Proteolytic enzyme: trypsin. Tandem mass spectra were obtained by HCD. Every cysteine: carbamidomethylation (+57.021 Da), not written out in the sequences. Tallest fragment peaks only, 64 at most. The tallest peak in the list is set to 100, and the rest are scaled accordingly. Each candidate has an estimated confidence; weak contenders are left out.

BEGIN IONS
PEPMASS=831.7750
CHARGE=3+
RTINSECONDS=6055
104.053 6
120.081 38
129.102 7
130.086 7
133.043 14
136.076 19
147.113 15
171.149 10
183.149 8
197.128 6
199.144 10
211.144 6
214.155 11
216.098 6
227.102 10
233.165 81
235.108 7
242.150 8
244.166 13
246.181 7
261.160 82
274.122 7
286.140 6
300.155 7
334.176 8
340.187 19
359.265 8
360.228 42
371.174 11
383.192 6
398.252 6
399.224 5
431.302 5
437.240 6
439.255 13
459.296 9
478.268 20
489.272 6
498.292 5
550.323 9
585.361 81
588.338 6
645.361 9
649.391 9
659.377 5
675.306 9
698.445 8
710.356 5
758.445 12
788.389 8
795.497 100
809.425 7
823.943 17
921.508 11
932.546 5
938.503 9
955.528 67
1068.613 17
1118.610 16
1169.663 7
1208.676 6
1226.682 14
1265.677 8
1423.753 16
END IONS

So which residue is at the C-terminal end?
It is lysine (K).

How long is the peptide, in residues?
22 amino acid residues.

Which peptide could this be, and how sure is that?
FIVVEGLYMNTGTICPLPELVK 99%

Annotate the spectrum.
147.113 y1; 246.181 y2; 359.265 y3; 585.361 y5; 698.445 y6; 795.497 y7; 398.252 y7^2; 955.528 y8; 478.268 y8^2; 1068.613 y9; 1169.663 y10; 1226.682 y11; 261.160 b2; 360.228 b3; 459.296 b4; 588.338 b5; 645.361 b6; 758.445 b7; 921.508 b8; 129.102 y1-H2O; 130.086 y1-NH3; 938.503 y8-NH3; 1208.676 y11-H2O; 1423.753 y13-H2O; 233.165 a2; 431.302 a4; 171.149 internal-VV-CO; 183.149 internal-PL-CO; 199.144 internal-VV; 211.144 internal-PL; 216.098 internal-NT; 227.102 internal-PE; 274.122 internal-IC; 286.140 internal-VEG; 300.155 internal-EGL; 334.176 internal-GLY; 340.187 internal-LPE; 371.174 internal-ICP; 399.224 internal-VEGL; 437.240 internal-PLPE; 439.255 internal-PELV; 550.323 internal-PLPEL; 649.391 internal-PLPELV; 104.053 imm M; 120.081 imm F; 133.043 imm C(cam); 136.076 imm Y

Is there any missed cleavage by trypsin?
It has none.

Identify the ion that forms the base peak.
For m/z 795.497, the assignment is y7: the last 7 residues (PLPELVK), charge 1+.